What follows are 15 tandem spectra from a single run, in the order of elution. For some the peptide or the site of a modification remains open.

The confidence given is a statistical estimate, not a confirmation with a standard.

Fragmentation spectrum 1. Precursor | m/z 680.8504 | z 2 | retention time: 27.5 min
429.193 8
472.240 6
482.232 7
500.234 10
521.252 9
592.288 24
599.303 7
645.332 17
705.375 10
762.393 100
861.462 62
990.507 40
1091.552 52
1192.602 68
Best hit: APTTEVGLATAC[Carbamidomethyl]R[Methyl] (85%)
Molecular formula: C56H97N17O20S
Theoretical neutral mass: 1359.6816 Da
Bond coverage: 9 of 12
Peak identities:
429.193 8 unknown
472.240 6 a5+
482.232 7 b5-H2O+
500.234 10 b5+
521.252 9 y4+
592.288 24 y5+
599.303 7 b6+
645.332 17 y12++
705.375 10 y6+
762.393 100 y7+
861.462 62 y8+
990.507 40 y9+
1091.552 52 y10+
1192.602 68 y11+

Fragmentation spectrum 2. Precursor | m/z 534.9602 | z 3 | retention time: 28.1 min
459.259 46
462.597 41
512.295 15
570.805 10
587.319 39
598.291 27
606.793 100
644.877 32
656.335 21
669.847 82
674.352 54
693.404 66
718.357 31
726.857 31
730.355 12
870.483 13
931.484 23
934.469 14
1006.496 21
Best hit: SEPLKIM[Oxidation]ISGAPASGK as its M+1 isotope (90%)
Molecular formula: C69H120N18O23S
Theoretical neutral mass: 1600.8494 Da
Bond coverage: 6 of 15
Peak identities:
459.259 46 y5+
462.597 41 unknown
512.295 15 y6-H2O+
570.805 10 unknown
587.319 39 y7+
598.291 27 unknown
606.793 100 unknown
644.877 32 y13++
656.335 21 y8-H2O+
669.847 82 unknown
674.352 54 y8+
693.404 66 y14++
718.357 31 unknown
726.857 31 unknown
730.355 12 unknown
870.483 13 unknown
931.484 23 unknown
934.469 14 y10+
1006.496 21 unknown

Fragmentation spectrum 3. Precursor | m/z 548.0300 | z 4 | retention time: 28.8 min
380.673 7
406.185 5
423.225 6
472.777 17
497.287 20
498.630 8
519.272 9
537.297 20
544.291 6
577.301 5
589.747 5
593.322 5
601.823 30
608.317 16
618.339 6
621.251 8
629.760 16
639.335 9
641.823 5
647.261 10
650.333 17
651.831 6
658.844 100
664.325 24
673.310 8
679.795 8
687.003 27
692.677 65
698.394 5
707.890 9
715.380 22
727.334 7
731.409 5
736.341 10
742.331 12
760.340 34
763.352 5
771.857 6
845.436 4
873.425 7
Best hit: IC[Carbamidomethyl]RNESINEEGRLVLGC[Carbamidomethyl]R[Methyl] (85%)
Molecular formula: C88H153N31O30S2
Theoretical neutral mass: 2188.0841 Da
Bond coverage: 11 of 17
Peak identities:
380.673 7 b6++
406.185 5 y3+
423.225 6 unknown
472.777 17 y8++
497.287 20 unknown
498.630 8 unknown
519.272 9 y4+
537.297 20 y9++
544.291 6 unknown
577.301 5 unknown
589.747 5 unknown
593.322 5 unknown
601.823 30 y10++
608.317 16 unknown
618.339 6 y5+
621.251 8 unknown
629.760 16 unknown
639.335 9 y16+++
641.823 5 unknown
647.261 10 unknown
650.333 17 y11-NH3++
651.831 6 unknown
658.844 100 y11++
664.325 24 unknown
673.310 8 b5+
679.795 8 unknown
687.003 27 unknown
692.677 65 y17+++
698.394 5 unknown
707.890 9 unknown
715.380 22 y12++
727.334 7 unknown
731.409 5 unknown
736.341 10 unknown
742.331 12 b6-H2O+
760.340 34 b6+
763.352 5 unknown
771.857 6 unknown
845.436 4 unknown
873.425 7 b7+

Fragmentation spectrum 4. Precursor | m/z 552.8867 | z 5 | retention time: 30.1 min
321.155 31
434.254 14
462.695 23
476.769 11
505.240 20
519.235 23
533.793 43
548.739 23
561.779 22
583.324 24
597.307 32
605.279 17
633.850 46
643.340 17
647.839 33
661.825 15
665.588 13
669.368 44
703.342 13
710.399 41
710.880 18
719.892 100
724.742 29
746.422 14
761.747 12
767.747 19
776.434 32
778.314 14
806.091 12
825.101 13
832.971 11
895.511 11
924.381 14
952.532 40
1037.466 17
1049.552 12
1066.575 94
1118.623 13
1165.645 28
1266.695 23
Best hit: TADGDEGGKHQLITATVNGGKLYIC[Propionamide]K (75%)
Peak identities:
321.155 31 y2+
434.254 14 unknown
462.695 23 unknown
476.769 11 y8++
505.240 20 unknown
519.235 23 unknown
533.793 43 y9++
548.739 23 b11++
561.779 22 unknown
583.324 24 y10++
597.307 32 y4+
605.279 17 b12++
633.850 46 y11++
643.340 17 unknown
647.839 33 unknown
661.825 15 b13++
665.588 13 unknown
669.368 44 y12++
703.342 13 b14-H2O++
710.399 41 y5+
710.880 18 y13-H2O++
719.892 100 y13++
724.742 29 y20+++
746.422 14 unknown
761.747 12 unknown
767.747 19 y21+++
776.434 32 y14++
778.314 14 unknown
806.091 12 y22+++
825.101 13 y23+++
832.971 11 y15++
895.511 11 y7+
924.381 14 unknown
952.532 40 y8+
1037.466 17 unknown
1049.552 12 y9-NH3+
1066.575 94 y9+
1118.623 13 unknown
1165.645 28 y10+
1266.695 23 y11+

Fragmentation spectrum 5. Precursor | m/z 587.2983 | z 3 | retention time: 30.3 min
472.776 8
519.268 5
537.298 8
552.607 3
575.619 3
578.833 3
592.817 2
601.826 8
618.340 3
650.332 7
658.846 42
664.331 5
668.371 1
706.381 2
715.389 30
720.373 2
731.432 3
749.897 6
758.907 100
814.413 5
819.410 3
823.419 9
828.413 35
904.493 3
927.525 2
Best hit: NESINEEGRLVLGC[Carbamidomethyl]R[Methyl] (85%)
Molecular formula: C71H122N24O26S
Theoretical neutral mass: 1758.8683 Da
Bond coverage: 10 of 14
Peak identities:
472.776 8 y8++
519.268 5 y4+
537.298 8 y9++
552.607 3 unknown
575.619 3 unknown
578.833 3 unknown
592.817 2 y10-H2O++
601.826 8 y10++
618.340 3 y5+
650.332 7 y11-NH3++
658.846 42 y11++
664.331 5 unknown
668.371 1 unknown
706.381 2 y12-H2O++
715.389 30 y12++
720.373 2 unknown
731.432 3 y6+
749.897 6 y13-H2O++
758.907 100 y13++
814.413 5 y14-H2O++
819.410 3 unknown
823.419 9 y14++
828.413 35 unknown
904.493 3 unknown
927.525 2 y8-NH3+

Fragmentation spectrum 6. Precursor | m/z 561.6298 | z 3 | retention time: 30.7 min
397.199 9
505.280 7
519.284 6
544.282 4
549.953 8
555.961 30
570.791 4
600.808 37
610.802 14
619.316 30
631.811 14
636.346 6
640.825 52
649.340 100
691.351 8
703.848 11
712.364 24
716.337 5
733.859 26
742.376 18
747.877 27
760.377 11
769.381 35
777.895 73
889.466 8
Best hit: KAWPYVQNDLRLR with an aluminium ion in place of three protons (+23.958 Da); the site is not settled (40%)
Peak identities:
397.199 9 y6-NH3++
505.280 7 unknown
519.284 6 y8++
544.282 4 unknown
549.953 8 unknown
555.961 30 precursor-NH3+++
570.791 4 unknown
600.808 37 y9++
610.802 14 unknown
619.316 30 unknown
631.811 14 unknown
636.346 6 unknown
640.825 52 y10-NH3++
649.340 100 y10++
691.351 8 unknown
703.848 11 unknown
712.364 24 unknown
716.337 5 unknown
733.859 26 y11-NH3++
742.376 18 y11++
747.877 27 unknown
760.377 11 unknown
769.381 35 y12-NH3++
777.895 73 y12++
889.466 8 unknown

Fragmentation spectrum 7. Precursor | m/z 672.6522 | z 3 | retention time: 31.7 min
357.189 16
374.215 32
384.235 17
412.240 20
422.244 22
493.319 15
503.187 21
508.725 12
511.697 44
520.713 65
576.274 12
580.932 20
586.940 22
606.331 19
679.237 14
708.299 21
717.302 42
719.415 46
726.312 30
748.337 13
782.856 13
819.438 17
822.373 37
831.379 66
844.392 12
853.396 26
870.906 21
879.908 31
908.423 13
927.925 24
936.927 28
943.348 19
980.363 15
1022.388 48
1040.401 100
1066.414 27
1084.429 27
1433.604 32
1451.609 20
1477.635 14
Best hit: VGGPPLPSGGLPGTDNSDQAR + an aluminium ion in place of three protons (+23.958 Da) (site open) (40%)
Peak identities:
357.189 16 y3-NH3+
374.215 32 y3+
384.235 17 unknown
412.240 20 unknown
422.244 22 unknown
493.319 15 unknown
503.187 21 unknown
508.725 12 unknown
511.697 44 unknown
520.713 65 unknown
576.274 12 y5+
580.932 20 unknown
586.940 22 unknown
606.331 19 unknown
679.237 14 unknown
708.299 21 unknown
717.302 42 unknown
719.415 46 unknown
726.312 30 unknown
748.337 13 unknown
782.856 13 unknown
819.438 17 b10+
822.373 37 unknown
831.379 66 unknown
844.392 12 y17-H2O++
853.396 26 y17++
870.906 21 unknown
879.908 31 unknown
908.423 13 unknown
927.925 24 unknown
936.927 28 unknown
943.348 19 unknown
980.363 15 unknown
1022.388 48 unknown
1040.401 100 unknown
1066.414 27 y10-H2O+
1084.429 27 y10+
1433.604 32 unknown
1451.609 20 unknown
1477.635 14 y15-H2O+

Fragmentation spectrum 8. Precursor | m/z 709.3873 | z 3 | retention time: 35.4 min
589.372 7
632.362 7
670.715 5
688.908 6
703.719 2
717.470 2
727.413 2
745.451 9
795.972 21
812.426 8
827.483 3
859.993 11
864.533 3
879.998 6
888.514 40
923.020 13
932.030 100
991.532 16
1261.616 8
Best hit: DFSGQTLIRQDFKTSILR as its M+1 isotope (99%)
Molecular formula: C94H153N27O29
Theoretical neutral mass: 2124.1328 Da
Bond coverage: 11 of 17
Peak identities:
589.372 7 y5+
632.362 7 y10++
670.715 5 y17+++
688.908 6 y11++
703.719 2 unknown
717.470 2 y6+
727.413 2 unknown
745.451 9 y12++
795.972 21 y13++
812.426 8 unknown
827.483 3 unknown
859.993 11 y14++
864.533 3 y7+
879.998 6 y15-NH3++
888.514 40 y15++
923.020 13 y16-H2O++
932.030 100 y16++
991.532 16 unknown
1261.616 8 b11+

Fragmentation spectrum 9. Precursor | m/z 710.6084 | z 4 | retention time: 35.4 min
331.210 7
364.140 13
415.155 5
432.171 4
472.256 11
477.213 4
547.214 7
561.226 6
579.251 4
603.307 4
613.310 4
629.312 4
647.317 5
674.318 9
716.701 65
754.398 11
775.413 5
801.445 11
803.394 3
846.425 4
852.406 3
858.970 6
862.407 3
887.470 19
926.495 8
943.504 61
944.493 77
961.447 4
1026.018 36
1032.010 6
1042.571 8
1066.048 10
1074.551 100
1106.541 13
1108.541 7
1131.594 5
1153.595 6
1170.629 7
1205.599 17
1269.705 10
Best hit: TNTDFLPYNGDGFKVQVPAKW[Oxidation]NPSK (60%); or TNTDFLPYNGDGFKVQVPAKWNP[Oxidation]SK (10%)
These differ only in where the modification sits.
Peak identities, taking the likeliest candidate:
331.210 7 unknown
364.140 13 unknown
415.155 5 unknown
432.171 4 b4+
472.256 11 y8++
477.213 4 unknown
547.214 7 internal PYNGD
561.226 6 b5-H2O+
579.251 4 unknown
603.307 4 unknown
613.310 4 internal PAKW[Oxidation]N
629.312 4 y5-H2O+
647.317 5 y5+
674.318 9 b6-H2O+
716.701 65 y19+++
754.398 11 y20+++
775.413 5 y6+
801.445 11 y14++
803.394 3 unknown
846.425 4 unknown
852.406 3 unknown
858.970 6 unknown
862.407 3 unknown
887.470 19 y16++
926.495 8 unknown
943.504 61 y8+
944.493 77 y17++
961.447 4 unknown
1026.018 36 y18++
1032.010 6 unknown
1042.571 8 y9+
1066.048 10 y19-NH3++
1074.551 100 y19++
1106.541 13 unknown
1108.541 7 unknown
1131.594 5 unknown
1153.595 6 y10-NH3+
1170.629 7 y10+
1205.599 17 unknown
1269.705 10 y11+

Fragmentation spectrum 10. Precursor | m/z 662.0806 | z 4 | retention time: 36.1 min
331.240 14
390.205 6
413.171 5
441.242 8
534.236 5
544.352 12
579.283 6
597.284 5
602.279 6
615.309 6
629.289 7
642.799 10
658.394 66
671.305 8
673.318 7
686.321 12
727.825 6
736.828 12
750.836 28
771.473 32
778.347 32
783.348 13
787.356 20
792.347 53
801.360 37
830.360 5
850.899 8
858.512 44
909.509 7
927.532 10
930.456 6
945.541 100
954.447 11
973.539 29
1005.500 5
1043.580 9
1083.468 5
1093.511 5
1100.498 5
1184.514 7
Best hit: SKSSPDAEKYYS[Formyl]ETVSSLNNVLAK (50%)
Peak identities:
331.240 14 y3+
390.205 6 b4+
413.171 5 internal PDAE
441.242 8 unknown
534.236 5 unknown
544.352 12 y5+
579.283 6 unknown
597.284 5 unknown
602.279 6 b6+
615.309 6 y16+++
629.289 7 unknown
642.799 10 unknown
658.394 66 y6+
671.305 8 unknown
673.318 7 b7+
686.321 12 b12++
727.825 6 unknown
736.828 12 unknown
750.836 28 b13++
771.473 32 y7+
778.347 32 unknown
783.348 13 unknown
787.356 20 unknown
792.347 53 b14-H2O++
801.360 37 b14++
830.360 5 unknown
850.899 8 b15++
858.512 44 y8+
909.509 7 unknown
927.532 10 y9-H2O+
930.456 6 b9+
945.541 100 y9+
954.447 11 unknown
973.539 29 unknown
1005.500 5 unknown
1043.580 9 unknown
1083.468 5 unknown
1093.511 5 b10+
1100.498 5 unknown
1184.514 7 unknown

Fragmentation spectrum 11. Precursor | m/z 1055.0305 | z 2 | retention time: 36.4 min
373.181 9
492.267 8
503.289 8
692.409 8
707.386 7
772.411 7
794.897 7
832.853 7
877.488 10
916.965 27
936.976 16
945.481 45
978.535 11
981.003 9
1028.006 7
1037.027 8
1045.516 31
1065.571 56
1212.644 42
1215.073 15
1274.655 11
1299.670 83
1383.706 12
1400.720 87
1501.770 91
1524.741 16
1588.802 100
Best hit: FAGPFSTTSFSTNAKFEIR as its M+1 isotope (99%)
Molecular formula: C97H142N24O29
Theoretical neutral mass: 2107.0375 Da
Bond coverage: 13 of 18
Peak identities:
373.181 9 b4+
492.267 8 unknown
503.289 8 unknown
692.409 8 y5+
707.386 7 unknown
772.411 7 unknown
794.897 7 y14++
832.853 7 unknown
877.488 10 y7+
916.965 27 y16++
936.976 16 y17-NH3++
945.481 45 y17++
978.535 11 y8+
981.003 9 y18++
1028.006 7 unknown
1037.027 8 unknown
1045.516 31 precursor-H2O++
1065.571 56 y9+
1212.644 42 y10+
1215.073 15 unknown
1274.655 11 unknown
1299.670 83 y11+
1383.706 12 y12-NH3+
1400.720 87 y12+
1501.770 91 y13+
1524.741 16 unknown
1588.802 100 y14+

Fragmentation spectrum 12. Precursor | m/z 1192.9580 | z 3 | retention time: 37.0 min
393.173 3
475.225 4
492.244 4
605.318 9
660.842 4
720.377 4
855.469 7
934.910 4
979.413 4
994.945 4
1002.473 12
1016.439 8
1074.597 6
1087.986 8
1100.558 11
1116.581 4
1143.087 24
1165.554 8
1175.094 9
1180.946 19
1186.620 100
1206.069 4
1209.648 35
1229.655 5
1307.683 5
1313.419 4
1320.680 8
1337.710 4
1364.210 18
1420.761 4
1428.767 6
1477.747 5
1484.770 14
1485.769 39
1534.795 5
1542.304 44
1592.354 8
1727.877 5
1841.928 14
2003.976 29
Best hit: QTYVLDKNGVVQLIYNNQFQPEKHIDETLK as its M+2 isotope (85%)
Molecular formula: C161H252N42O50
Theoretical neutral mass: 3573.8467 Da
Bond coverage: 10 of 29
Peak identities:
393.173 3 b3+
475.225 4 b4-NH3+
492.244 4 b4+
605.318 9 b5+
660.842 4 y11-NH3++
720.377 4 unknown
855.469 7 y7+
934.910 4 unknown
979.413 4 unknown
994.945 4 unknown
1002.473 12 b9-NH3+
1016.439 8 unknown
1074.597 6 unknown
1087.986 8 unknown
1100.558 11 b10-H2O+
1116.581 4 unknown
1143.087 24 unknown
1165.554 8 unknown
1175.094 9 b20-NH3++
1180.946 19 unknown
1186.620 100 precursor-NH3+++
1206.069 4 unknown
1209.648 35 y10+
1229.655 5 unknown
1307.683 5 unknown
1313.419 4 unknown
1320.680 8 y11-NH3+
1337.710 4 y11+
1364.210 18 y23++
1420.761 4 unknown
1428.767 6 unknown
1477.747 5 unknown
1484.770 14 y12+
1485.769 39 b25++
1534.795 5 b26-NH3++
1542.304 44 y26++
1592.354 8 unknown
1727.877 5 unknown
1841.928 14 unknown
2003.976 29 y16+

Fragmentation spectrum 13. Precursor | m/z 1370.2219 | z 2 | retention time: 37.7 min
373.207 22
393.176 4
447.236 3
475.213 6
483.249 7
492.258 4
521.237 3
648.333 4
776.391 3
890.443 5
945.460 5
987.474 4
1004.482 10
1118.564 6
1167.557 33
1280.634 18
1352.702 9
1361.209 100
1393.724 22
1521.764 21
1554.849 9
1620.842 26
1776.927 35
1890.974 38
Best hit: QTYVLDKNGVVQLIYNNQFQPEK as its M+1 isotope (90%); or QTYVLDKN[Deamidated]GVVQLIYNNQFQPEK (5%)
The 1 Da shift has two readings: isotope or deamidation.
Molecular formula: C124H192N32O38
Theoretical neutral mass: 2737.4075 Da
Bond coverage: 13 of 22
Peak identities, taking the likeliest candidate:
373.207 22 y3+
393.176 4 b3+
447.236 3 unknown
475.213 6 b4-NH3+
483.249 7 y4-H2O+
492.258 4 unknown
521.237 3 unknown
648.333 4 y5+
776.391 3 y6+
890.443 5 y7+
945.460 5 b8-NH3+
987.474 4 unknown
1004.482 10 y8+
1118.564 6 b10+
1167.557 33 y9+
1280.634 18 y10+
1352.702 9 unknown
1361.209 100 precursor-NH3++
1393.724 22 y11+
1521.764 21 y12+
1554.849 9 b14-NH3+
1620.842 26 y13+
1776.927 35 y15+
1890.974 38 y16+

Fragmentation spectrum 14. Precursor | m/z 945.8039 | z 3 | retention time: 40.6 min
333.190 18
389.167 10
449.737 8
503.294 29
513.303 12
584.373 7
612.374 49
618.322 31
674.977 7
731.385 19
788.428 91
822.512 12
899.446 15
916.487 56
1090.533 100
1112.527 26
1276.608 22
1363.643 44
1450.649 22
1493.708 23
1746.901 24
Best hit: VDKGLVPLVGSYDESWC[Propionamide]QGLDGLASR (40%)
Peak identities:
333.190 18 y3+
389.167 10 unknown
449.737 8 y9-H2O++
503.294 29 y5+
513.303 12 b5+
584.373 7 unknown
612.374 49 b6+
618.322 31 y6+
674.977 7 unknown
731.385 19 unknown
788.428 91 y8+
822.512 12 b8+
899.446 15 unknown
916.487 56 y9+
1090.533 100 y10+
1112.527 26 y20++
1276.608 22 y11+
1363.643 44 y12+
1450.649 22 unknown
1493.708 23 unknown
1746.901 24 unknown

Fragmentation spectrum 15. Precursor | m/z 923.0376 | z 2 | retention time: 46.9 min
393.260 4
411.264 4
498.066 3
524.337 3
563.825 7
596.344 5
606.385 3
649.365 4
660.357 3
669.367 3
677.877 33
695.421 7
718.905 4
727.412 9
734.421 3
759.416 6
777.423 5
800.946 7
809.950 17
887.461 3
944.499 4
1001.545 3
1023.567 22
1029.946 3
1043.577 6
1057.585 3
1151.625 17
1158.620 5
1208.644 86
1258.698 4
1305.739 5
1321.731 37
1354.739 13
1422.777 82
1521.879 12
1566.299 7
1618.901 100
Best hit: LIPVTLGQVFQRIDVF (98%)
Molecular formula: C88H141N21O22
Theoretical neutral mass: 1844.0560 Da
Bond coverage: 8 of 15
Peak identities:
393.260 4 unknown
411.264 4 internal IPVT
498.066 3 unknown
524.337 3 b5+
563.825 7 unknown
596.344 5 internal PVTLGQ
606.385 3 unknown
649.365 4 y5+
660.357 3 unknown
669.367 3 unknown
677.877 33 unknown
695.421 7 unknown
718.905 4 unknown
727.412 9 unknown
734.421 3 unknown
759.416 6 y6-H2O+
777.423 5 y6+
800.946 7 y14-H2O++
809.950 17 y14++
887.461 3 unknown
944.499 4 unknown
1001.545 3 unknown
1023.567 22 y8+
1029.946 3 unknown
1043.577 6 unknown
1057.585 3 unknown
1151.625 17 y9+
1158.620 5 unknown
1208.644 86 y10+
1258.698 4 unknown
1305.739 5 unknown
1321.731 37 y11+
1354.739 13 unknown
1422.777 82 y12+
1521.879 12 unknown
1566.299 7 unknown
1618.901 100 y14+

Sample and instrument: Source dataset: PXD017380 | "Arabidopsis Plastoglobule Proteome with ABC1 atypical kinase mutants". The specimen is from Arabidopsis thaliana. For digestion, trypsin was used. MS used: Q Exactive.